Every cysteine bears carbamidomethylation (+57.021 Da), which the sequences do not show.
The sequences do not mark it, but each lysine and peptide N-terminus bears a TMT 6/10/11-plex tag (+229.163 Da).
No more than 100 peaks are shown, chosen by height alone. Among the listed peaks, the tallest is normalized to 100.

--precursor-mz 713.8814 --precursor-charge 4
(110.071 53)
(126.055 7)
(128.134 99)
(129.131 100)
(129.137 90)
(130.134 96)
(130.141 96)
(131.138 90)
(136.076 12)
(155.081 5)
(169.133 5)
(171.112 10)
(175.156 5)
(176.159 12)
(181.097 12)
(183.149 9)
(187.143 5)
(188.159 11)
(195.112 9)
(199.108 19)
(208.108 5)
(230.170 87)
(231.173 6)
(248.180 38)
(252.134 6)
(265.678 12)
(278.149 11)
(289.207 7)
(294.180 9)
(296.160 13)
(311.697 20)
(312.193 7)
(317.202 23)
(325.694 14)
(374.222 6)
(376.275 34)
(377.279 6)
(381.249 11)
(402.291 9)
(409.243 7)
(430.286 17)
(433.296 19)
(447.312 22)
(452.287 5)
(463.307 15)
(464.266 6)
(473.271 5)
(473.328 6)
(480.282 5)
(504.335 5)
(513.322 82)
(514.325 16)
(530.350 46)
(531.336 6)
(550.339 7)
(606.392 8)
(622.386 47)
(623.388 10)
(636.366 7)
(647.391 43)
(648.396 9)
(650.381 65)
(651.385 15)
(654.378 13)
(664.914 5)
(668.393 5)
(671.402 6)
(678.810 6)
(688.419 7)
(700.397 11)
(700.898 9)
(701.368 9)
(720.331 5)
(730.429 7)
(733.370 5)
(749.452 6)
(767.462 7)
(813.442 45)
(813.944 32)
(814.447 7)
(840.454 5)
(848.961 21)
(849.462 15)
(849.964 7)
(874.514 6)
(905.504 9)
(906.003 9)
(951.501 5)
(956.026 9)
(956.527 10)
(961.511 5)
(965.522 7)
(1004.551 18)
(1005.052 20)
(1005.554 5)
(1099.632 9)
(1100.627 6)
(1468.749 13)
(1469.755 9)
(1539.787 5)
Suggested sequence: SLT(ph)HPPTIAPEGSRPQGGLPSSK
Match probability: 0.98
PTMs: phosphorylation on T3; Molecular formula: C116[13C]8H205N32[15N]2O40P; Error: -1.2 ppm; Intensity explained: 75%; Bond coverage: 14 of 22; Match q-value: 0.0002; From protein: Probable helicase senataxin (SETX, Q7Z333); Protein positions: 2472-2494; Species: Homo sapiens; Residues whose order the peaks leave open: T3-P5, P10-E11, G12-R14, P15-Q16, G17-L19
Annotation: 110.071 -> imm. H | 128.134 -> reporter ion | 129.131 -> reporter ion | 129.137 -> reporter ion | 130.134 -> reporter ion | 130.141 -> reporter ion | 131.138 -> reporter ion | 171.112 -> internal-GL | 181.097 -> internal-PT-H2O | 195.112 -> internal-PP | 199.108 -> internal-PT | 230.170 -> cleaved tag | 231.173 -> cleaved tag isotope | 278.149 -> internal-PPT-H2O | 289.207 -> a1 | 294.180 -> internal-PTI-H2O | 296.160 -> internal-PPT | 312.193 -> internal-PTI | 317.202 -> b1 | 325.694 -> b4-H3PO4²⁺ | 374.222 -> b5-H3PO4²⁺ | 376.275 -> y1 | 377.279 -> y1 isotope | 402.291 -> a2 | 409.243 -> internal-PPTI | 430.286 -> b2 | 463.307 -> y2 | 473.271 -> b7-H3PO4²⁺ | 480.282 -> internal-PPTIA | 513.322 -> b3-H3PO4 | 514.325 -> b3-H3PO4 isotope | 550.339 -> y3 | 647.391 -> y4 | 648.396 -> y4 isotope | 650.381 -> b4-H3PO4 | 651.385 -> b4-H3PO4 isotope | 700.397 -> y12²⁺ | 700.898 -> y12²⁺ isotope | 813.442 -> y14²⁺ | 813.944 -> y14²⁺ isotope | 814.447 -> y14²⁺ 2nd isotope | 840.454 -> y15-NH3²⁺ | 848.961 -> y15²⁺ | 849.462 -> y15²⁺ isotope | 849.964 -> y15²⁺ 2nd isotope | 874.514 -> y7 | 905.504 -> y16²⁺ | 906.003 -> y16²⁺ isotope | 951.501 -> parent³⁺ | 956.026 -> y17²⁺ | 956.527 -> y17²⁺ isotope | 1004.551 -> y18²⁺ | 1005.052 -> y18²⁺ isotope | 1005.554 -> y18²⁺ 2nd isotope | 1099.632 -> y9 | 1100.627 -> y9 isotope

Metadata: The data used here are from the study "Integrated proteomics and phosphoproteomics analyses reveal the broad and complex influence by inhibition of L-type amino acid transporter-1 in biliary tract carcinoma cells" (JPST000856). The sample was sourced from Homo sapiens. Sample details: strain: KKU-213; material: biliary tract cancer cells; extract: IMAC phosphopeptide enrichment. The protease here was trypsin. Instrument of acquisition: Q Exactive.